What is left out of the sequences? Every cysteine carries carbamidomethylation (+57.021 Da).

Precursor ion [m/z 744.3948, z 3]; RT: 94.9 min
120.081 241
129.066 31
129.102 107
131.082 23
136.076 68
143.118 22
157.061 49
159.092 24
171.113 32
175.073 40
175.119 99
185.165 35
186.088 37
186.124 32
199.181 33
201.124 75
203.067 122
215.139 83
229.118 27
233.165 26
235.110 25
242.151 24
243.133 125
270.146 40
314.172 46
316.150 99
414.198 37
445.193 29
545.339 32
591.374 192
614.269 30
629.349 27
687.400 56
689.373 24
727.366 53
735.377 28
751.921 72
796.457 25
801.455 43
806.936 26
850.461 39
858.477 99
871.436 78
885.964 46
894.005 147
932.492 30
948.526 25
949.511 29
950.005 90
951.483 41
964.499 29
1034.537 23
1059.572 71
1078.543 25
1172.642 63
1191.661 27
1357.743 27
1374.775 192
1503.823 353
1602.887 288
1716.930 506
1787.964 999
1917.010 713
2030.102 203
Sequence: SDLEANVEALIQEIDFLRR (prob. 99%)
Mods: none | Precursor error: +1.4 ppm | Intensity explained: 22% | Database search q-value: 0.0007 | Observed mass: 2230.163 Da | Order taken from the database: S1-D2, A9-Q12, E13-D15, F16-R18
Annotated peaks:
175.119  y1
591.374  y4
948.526  y7
687.400  y11^2
751.921  y12^2
801.455  y13^2
858.477  y14^2
203.067  b2
316.150  b3
445.193  b4
689.373  y5-NH3
1172.642  y9-NH3
949.511  y16-H2O^2
950.005  y16-NH3^2
175.073  a2
314.172  internal-LEA
414.198  internal-EANV
120.081  immonium F

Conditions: organism=Homo sapiens. The sample: material: laser-microdissected glomeruli (FFPE kidney biopsy). The digesting enzyme was trypsin.